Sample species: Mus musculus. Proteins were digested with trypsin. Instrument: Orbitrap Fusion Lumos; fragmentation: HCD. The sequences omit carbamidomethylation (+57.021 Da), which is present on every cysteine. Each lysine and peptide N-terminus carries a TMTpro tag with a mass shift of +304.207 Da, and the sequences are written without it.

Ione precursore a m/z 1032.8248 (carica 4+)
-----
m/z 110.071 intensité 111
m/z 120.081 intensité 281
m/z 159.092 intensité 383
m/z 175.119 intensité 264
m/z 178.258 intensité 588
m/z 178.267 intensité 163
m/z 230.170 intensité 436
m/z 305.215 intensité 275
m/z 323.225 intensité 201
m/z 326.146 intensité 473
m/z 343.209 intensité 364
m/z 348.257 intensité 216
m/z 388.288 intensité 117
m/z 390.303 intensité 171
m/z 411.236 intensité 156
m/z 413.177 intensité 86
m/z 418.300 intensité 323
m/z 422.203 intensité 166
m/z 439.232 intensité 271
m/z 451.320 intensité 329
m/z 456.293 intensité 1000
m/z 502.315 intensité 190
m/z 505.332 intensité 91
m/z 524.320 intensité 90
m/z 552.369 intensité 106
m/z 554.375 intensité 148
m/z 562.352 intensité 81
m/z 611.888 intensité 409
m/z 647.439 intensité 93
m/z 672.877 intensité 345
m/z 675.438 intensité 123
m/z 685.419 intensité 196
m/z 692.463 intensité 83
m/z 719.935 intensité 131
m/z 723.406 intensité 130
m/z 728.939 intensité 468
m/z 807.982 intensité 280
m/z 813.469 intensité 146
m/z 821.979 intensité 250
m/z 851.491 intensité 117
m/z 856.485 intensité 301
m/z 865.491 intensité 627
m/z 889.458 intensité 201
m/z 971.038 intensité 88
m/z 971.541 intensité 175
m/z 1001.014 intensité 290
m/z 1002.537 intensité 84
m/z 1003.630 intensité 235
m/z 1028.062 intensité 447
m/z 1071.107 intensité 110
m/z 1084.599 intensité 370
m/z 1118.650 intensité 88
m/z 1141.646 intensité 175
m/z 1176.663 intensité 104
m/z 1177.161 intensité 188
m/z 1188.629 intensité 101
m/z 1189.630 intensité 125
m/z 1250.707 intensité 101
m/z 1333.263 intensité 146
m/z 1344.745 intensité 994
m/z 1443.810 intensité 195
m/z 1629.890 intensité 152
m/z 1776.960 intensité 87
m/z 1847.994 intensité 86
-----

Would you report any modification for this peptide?
The answer is no.

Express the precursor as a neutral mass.
Taking the proton mass 1.00728 off the m/z and then multiplying by 4 gives 4127.270 Da.

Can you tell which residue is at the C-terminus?
Arginine, R.

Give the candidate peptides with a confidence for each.
ISGIKDFSWSPGGNIIAFWVPEDKDIPAR, 99%

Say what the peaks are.
ion	m/z
Imm-F	120.081
Imm-W	159.092
y1	175.119
cleaved tag	305.215
int(PGGN)	326.146
y3	343.209
a1	390.303
b1	418.300
int(PGGNI)	439.232
y4	456.293
y6++	502.315
b2	505.332
b5++	554.375
b3	562.352
b6++	611.888
a4	647.439
y9++	672.877
b4	675.438
b7++	685.419
b8-H2O++	719.935
b8++	728.939
b9-NH3++	813.469
b9++	821.979
b10-H2O++	856.485
b10++	865.491
int(PEDKD)	889.458
b13++	971.038
b13++ 13C	971.541
int(PEDKDI)	1002.537
y6	1003.630
b14++	1028.062
b15++	1084.599
y7	1118.650
b17++	1176.663
b17++ 13C	1177.161
y9	1344.745
y10	1443.810
y11	1629.890
y12	1776.960
y13	1847.994

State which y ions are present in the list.
y1, y3, y4, y6, y7, y9, y10, y11, y12 and y13.

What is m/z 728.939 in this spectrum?
m/z 728.939 is identified as b8++, representing the first 8 residues (ISGIKDFS), charge 2+.

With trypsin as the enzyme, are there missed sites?
2, namely after K5 and K24.

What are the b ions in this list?
b1, b2, b3, b4, b5, b6, b7, b8, b9, b10, b13, b14, b15 and b17.